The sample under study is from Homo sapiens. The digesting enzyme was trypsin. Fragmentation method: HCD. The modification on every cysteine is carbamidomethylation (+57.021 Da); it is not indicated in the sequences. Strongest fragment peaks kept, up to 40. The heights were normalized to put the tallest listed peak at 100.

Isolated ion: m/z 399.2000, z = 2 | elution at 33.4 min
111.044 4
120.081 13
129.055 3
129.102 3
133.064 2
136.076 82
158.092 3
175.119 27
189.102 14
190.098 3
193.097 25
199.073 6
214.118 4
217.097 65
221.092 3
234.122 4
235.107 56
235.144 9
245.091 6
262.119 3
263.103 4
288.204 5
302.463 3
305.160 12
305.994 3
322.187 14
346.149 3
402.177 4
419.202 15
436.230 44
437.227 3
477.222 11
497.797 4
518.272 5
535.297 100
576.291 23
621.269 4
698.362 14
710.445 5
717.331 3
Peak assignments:
175.119  y1
322.187  y2
436.230  y3
535.297  y4
698.362  y5
263.103  b2
158.092  y1-NH3
305.160  y2-NH3
419.202  y3-NH3
518.272  y4-NH3
245.091  b2-H2O
235.107  a2
214.118  VN internal
234.122  NF-CO internal
262.119  NF internal
120.081  imm(F)
136.076  imm(Y)
Candidates:
- (ac)-GYVNFR (99%)
Molecular formula: C37H52N10O10; Explained intensity: 66%; Observed mass: 796.385 Da